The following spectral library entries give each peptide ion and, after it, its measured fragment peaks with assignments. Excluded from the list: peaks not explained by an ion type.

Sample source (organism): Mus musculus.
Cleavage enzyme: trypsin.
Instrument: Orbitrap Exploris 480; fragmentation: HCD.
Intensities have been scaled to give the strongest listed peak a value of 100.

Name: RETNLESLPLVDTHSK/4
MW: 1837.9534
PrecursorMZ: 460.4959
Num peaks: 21
173.129 36 internal SL-CO
183.114 6 internal SL-H2O
183.149 43 internal LP-CO
201.123 10 internal SL
211.145 23 internal LP
217.083 8 internal ES
234.147 12 y2
286.152 6 b2
387.200 14 b3
448.745 58 y8^2
472.255 14 y4
473.249 15 a4
501.241 100 b4
586.332 26 a5
587.281 18 y5
614.325 38 b5
686.349 47 y6
743.374 10 b6
799.422 28 y7
812.394 17 b7-H2O
896.490 45 y8
Posterior probability: 99%